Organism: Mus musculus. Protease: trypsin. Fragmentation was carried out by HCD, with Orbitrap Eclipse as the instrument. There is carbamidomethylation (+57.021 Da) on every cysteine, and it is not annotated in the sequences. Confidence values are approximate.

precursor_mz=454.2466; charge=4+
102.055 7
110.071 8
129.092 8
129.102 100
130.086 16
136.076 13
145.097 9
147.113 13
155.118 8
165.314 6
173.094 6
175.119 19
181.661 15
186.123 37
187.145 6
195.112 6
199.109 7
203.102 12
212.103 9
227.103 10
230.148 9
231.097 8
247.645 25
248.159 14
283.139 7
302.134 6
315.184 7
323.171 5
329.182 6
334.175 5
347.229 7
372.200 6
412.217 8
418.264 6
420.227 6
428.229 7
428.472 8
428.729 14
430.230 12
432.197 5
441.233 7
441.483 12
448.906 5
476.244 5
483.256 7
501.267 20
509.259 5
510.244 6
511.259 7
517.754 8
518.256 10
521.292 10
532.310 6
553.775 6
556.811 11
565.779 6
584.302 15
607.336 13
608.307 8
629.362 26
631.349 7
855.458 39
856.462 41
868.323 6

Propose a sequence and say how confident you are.
1. KTEAATTAGKPEPNAVTK	99%

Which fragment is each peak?
147.113	y1
248.159	y2
347.229	y3
418.264	y4
532.310	y5
629.362	y6
315.184	y6++
855.458	y8
428.229	y8++
230.148	b2
430.230	b4
501.267	b5
129.102	y1-H2O
130.086	y1-NH3
412.217	b4-H2O
483.256	b5-H2O
584.302	b6-H2O
283.139	internal PNA
302.134	internal TEA
608.307	internal PEPNAV
102.055	imm(E)
856.462	y8 13C

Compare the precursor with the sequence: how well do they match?
By calculation the m/z is 454.2468, which means an error of -0.5 ppm.